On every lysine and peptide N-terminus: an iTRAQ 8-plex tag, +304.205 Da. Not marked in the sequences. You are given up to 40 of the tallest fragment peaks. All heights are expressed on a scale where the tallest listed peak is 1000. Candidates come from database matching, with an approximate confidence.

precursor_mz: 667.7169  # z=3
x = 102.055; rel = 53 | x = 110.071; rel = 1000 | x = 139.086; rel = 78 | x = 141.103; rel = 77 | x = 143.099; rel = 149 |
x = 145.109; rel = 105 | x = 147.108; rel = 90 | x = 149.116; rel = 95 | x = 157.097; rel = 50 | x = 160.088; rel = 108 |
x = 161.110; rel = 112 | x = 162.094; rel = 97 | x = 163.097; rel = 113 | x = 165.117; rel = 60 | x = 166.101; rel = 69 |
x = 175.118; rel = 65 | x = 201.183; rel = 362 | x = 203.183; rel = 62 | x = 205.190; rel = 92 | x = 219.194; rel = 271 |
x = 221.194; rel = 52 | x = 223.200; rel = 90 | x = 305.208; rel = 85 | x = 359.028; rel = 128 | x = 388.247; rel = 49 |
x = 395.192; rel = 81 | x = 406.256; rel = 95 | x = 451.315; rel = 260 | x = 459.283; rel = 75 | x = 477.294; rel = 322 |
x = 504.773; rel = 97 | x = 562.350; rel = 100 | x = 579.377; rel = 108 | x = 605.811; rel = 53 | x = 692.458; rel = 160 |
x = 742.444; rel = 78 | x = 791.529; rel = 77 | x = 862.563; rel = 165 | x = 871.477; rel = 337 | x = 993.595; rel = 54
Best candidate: TAPPAEHMAVLQK
Confidence: confident, 99%
Modified residues: only the fixed ones
Formula: C75[13C]14H149N23[15N]2O24S
Calculated mass: 2000.1338 Da
Precursor error: -2.5 ppm
Matched intensity: 56%
Cleavages seen: 10 of 12
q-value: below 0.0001
Protein: Triokinase/FMN cyclase (A0A3Q1GJM6)
Location: 513-525
Measured neutral mass: 2000.129 Da
Explained peaks:
immonium H 110.071
b6 871.477
b2 477.294
y1 451.315
y5 862.563
y3 692.458
y2 579.377
y2-17 562.350
b7^2 504.773
b1 406.256
internal PPAE 395.192
b5 742.444
y4 791.529
b2-18 459.283
y6 993.595
b9^2 605.811
immonium E 102.055

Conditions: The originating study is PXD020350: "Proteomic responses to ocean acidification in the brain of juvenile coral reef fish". The specimen is from Acanthochromis polyacanthus. The sample: material: whole brain; time: juvenile, 5 weeks old; extract: protein, tryptic peptides, SCX fractionated; mixed channels: control and elevated CO2 (short-term, long-term, inter-generational) for sensitive and tolerant parental phenotypes. Protein digestion was performed with trypsin. The instrument in this experiment was Q Exactive HF.